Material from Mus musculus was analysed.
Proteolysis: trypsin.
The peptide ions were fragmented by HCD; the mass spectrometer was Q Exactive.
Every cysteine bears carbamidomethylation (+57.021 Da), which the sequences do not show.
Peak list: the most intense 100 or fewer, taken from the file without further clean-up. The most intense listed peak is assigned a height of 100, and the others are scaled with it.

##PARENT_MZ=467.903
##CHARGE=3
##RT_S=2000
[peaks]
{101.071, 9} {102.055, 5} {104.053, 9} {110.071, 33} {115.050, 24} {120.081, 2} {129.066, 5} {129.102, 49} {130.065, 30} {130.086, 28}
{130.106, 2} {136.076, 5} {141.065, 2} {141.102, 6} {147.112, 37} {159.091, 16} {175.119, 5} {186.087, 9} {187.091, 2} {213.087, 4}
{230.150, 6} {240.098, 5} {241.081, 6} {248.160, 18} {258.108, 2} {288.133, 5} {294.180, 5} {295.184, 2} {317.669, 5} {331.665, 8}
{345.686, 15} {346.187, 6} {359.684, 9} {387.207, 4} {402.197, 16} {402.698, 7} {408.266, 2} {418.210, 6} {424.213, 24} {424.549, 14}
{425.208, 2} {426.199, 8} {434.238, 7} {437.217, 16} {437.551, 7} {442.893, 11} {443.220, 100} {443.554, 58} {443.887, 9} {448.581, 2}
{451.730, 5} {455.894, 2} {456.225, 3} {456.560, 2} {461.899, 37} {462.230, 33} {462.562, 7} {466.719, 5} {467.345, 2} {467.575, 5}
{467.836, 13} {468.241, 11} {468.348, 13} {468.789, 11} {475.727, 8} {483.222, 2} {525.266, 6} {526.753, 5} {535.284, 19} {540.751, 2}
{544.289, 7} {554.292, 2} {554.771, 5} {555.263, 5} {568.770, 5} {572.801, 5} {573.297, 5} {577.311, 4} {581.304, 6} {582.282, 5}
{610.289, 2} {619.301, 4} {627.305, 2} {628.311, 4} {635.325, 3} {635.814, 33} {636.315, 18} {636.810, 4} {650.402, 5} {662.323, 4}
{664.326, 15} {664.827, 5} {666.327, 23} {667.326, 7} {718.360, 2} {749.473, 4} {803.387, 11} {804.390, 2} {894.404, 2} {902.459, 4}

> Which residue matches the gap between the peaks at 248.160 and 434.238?
The step is 186.078; tryptophan (W) has residue mass 186.079 and matches it.

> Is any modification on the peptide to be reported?
Yes. Reportable: a diglycine remnant of ubiquitin on K3.

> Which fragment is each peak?
a1 = 101.071, Imm-E = 102.055, Imm-M = 104.053, Imm-H = 110.071, y1-H2O = 129.102, y1-NH3 = 130.086, y1-H2O iso1 = 130.106, y1 = 147.112, Imm-W = 159.091, y2-H2O = 230.150, b2-H2O = 240.098, b2-NH3 = 241.081, y2 = 248.160, b2 = 258.108, int. TW = 288.133, b5-H2O++ = 359.684, y6++ = 402.197, y6++ iso1 = 402.698, b6-H2O++ = 425.208, y3 = 434.238, y7-NH3++ = 443.220, y7++ = 451.730, prec-H2O+++ = 461.899, prec-H2O+++ iso1 = 462.230, prec-H2O+++ iso2 = 462.562, b7-H2O++ = 475.727, b3-NH3 = 483.222, y4 = 535.284, b8-H2O++ = 568.770, y8++ = 572.801, b4-H2O = 581.304, b4-NH3 = 582.282, y9-H2O++ = 628.311, y5 = 666.327, y5 iso1 = 667.326, b5-H2O = 718.360, y6 = 803.387, y6 iso1 = 804.390, y7 = 902.459

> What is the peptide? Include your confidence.
QEK[GG]VHMTWTK (prob. 0.99)

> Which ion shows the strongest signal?
At m/z 443.220 the ion is y7-NH3++, which denotes the last 7 residues (VHMTWTK), charge 2+ after loss of ammonia.

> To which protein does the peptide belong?
Solute carrier family 12 member 6 (Slc12a6, Q924N4), residues 1042 to 1051; it is shared, with other genes numbering 1.